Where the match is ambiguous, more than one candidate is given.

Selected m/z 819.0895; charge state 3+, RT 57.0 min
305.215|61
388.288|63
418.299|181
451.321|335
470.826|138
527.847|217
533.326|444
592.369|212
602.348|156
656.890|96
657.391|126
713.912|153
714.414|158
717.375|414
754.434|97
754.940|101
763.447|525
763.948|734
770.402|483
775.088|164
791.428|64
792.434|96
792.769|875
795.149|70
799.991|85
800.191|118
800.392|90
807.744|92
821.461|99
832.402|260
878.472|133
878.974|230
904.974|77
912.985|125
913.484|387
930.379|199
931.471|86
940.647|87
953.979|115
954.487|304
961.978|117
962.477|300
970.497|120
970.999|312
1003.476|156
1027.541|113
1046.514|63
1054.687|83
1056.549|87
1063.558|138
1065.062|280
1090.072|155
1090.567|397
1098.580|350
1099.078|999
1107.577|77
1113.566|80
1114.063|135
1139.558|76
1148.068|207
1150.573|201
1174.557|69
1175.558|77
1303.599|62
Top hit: (tmtpro)-IDS(ph)DDVNEENGK(tmtpro)K(tmtpro) [confident]
Chemical formula: C82[13C]21H171N20[15N]6O39P
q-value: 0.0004
Species: Plasmodium falciparum
Measured neutral mass: 2454.247 Da
Ion assignments: 305.215 -> tag ion | 418.299 -> b1 | 451.321 -> y1 | 470.826 -> y3++ | 527.847 -> y4++ | 533.326 -> b2 | 592.369 -> y5++ | 602.348 -> b3-H3PO4 | 656.890 -> y6++ | 657.391 -> y6++ M+1 | 713.912 -> y7++ | 714.414 -> y7++ M+1 | 717.375 -> b4-H3PO4 | 754.434 -> y8-H2O++ | 754.940 -> y8-NH3++ | 763.447 -> y8++ | 763.948 -> y8++ M+1 | 832.402 -> b5-H3PO4 | 878.472 -> y10++ | 878.974 -> y10++ M+1 | 912.985 -> y11-H3PO4++ | 930.379 -> b5 | 931.471 -> b6-H3PO4 | 940.647 -> y3 | 953.979 -> b12-H3PO4++ | 961.978 -> y11++ | 970.497 -> y12-H3PO4++ | 1054.687 -> y4 | 1174.557 -> b8-H3PO4 | 1175.558 -> b8-H3PO4 M+1 | 1303.599 -> b9-H3PO4

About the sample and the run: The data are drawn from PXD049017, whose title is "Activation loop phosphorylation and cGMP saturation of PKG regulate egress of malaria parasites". The sample was taken from Plasmodium falciparum 3D7. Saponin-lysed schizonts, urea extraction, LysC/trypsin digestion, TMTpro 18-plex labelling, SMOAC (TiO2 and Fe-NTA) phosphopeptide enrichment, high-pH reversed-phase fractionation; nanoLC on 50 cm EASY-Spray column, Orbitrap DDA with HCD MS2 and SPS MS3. The sample: strain: 3D7; material: schizonts; treatment: compound 2 for 2 h then washout for 15 min; extract: phosphopeptides (SMOAC TiO2 and Fe-NTA), high pH reversed-phase fraction; tmt mix: PKG-GFP control, pkg T695A and pkg T695E lines (rapamycin treated), 3 biological x 2 technical replicates; fraction: 4. Proteins were subjected to digestion with trypsin. Spectra were recorded on Orbitrap Eclipse using CID fragmentation.